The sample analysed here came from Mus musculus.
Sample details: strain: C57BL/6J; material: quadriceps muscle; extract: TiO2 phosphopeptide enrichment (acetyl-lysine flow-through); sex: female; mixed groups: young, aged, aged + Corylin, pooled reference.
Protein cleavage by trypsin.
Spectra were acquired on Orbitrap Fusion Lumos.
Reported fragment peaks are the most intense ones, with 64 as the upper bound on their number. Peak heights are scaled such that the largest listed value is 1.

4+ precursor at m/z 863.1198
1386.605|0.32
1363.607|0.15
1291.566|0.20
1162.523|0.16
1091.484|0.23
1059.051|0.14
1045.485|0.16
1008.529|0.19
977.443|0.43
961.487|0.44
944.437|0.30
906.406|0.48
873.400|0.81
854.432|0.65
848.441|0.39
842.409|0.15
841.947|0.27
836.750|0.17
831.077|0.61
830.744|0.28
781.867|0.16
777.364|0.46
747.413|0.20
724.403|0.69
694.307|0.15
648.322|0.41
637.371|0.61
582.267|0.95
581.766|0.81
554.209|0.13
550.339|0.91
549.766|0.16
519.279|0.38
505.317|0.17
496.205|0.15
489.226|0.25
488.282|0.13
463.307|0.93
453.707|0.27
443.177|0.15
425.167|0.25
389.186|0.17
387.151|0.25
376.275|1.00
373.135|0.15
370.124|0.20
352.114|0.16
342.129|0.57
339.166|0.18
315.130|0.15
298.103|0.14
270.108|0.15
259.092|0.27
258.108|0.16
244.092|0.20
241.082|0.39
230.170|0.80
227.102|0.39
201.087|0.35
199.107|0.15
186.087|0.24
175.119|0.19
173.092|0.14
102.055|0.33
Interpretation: [TMT6plex]-AAM[Oxidation]EEEANAEAAEDQEEPEDTAC[Methylthio]SSSSK[TMT6plex], 0.99
Modified residues: a TMT 6/10/11-plex tag on the N-terminus, oxidation on M3, methylthio (MMTS) blocking on C23 and a TMT 6/10/11-plex tag on K28; Calculated mass: 3448.4482 Da; Precursor error: +0.6 ppm; Intensity explained: 51%; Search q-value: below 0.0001; Organism: Mus musculus; Observed mass: 3448.450 Da; Residues the ladder does not order: A1-M3, A11-E17, P18-D20
Peak annotations:
* 102.06 = immonium E
* 230.17 = tag ion
* 315.13 = internal EAN
* 342.13 = internal PED
* 373.14 = internal EDQ
* 376.28 = y1
* 387.15 = internal QEE
* 443.18 = internal PEDT
* 463.31 = y2
* 519.28 = b3
* 550.34 = y3
* 637.37 = y4
* 648.32 = b4
* 724.40 = y5
* 777.36 = b5
* 842.41 = b6-64
* 873.40 = y6
* 906.41 = b6
* 944.44 = y7
* 977.44 = b7
* 1045.49 = y8
* 1091.48 = b8
* 1162.52 = b9
* 1291.57 = b10
* 1386.61 = y11